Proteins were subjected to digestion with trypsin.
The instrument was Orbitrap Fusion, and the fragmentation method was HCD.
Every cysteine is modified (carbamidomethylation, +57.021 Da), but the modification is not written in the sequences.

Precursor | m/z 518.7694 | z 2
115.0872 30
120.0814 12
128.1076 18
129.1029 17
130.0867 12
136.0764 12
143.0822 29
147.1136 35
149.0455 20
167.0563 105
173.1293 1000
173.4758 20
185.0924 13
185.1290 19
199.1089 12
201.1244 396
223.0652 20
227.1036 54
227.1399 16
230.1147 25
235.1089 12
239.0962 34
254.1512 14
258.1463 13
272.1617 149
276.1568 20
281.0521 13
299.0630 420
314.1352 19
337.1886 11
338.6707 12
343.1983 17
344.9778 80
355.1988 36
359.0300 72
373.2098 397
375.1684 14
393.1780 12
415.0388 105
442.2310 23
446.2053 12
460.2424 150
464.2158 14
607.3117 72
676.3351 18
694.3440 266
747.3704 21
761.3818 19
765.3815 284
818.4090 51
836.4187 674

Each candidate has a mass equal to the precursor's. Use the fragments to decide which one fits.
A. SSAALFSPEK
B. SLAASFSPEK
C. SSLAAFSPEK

Answer: B (SLAASFSPEK).

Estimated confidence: 0.99
What each peak is: 173.1293 -> a2 | 836.4187 -> y8 | 373.2098 -> y3 | 201.1244 -> b2 | 765.3815 -> y7 | 694.3440 -> y6 | 460.2424 -> y4 | 272.1617 -> b3 | 607.3117 -> y5 | 227.1036 -> internal PE | 818.4090 -> y8-H2O | 355.1988 -> y3-H2O | 147.1136 -> y1 | 115.0872 -> internal AA-CO | 143.0822 -> internal AA | 230.1147 -> internal AAS | 442.2310 -> y4-H2O | 747.3704 -> y7-H2O | 276.1568 -> y2 | 761.3818 -> b8 | 185.1290 -> internal LA | 314.1352 -> internal SPE | 676.3351 -> y6-H2O | 343.1983 -> b4 | 129.1029 -> y1-H2O | 254.1512 -> b3-H2O | 185.0924 -> internal SP | 258.1463 -> y2-H2O | 120.0814 -> immonium F | 199.1089 -> internal PE-CO | 393.1780 -> internal ASFS | 338.6707 -> y6-H2O²⁺ | 235.1089 -> internal SF | 130.0867 -> y1-NH3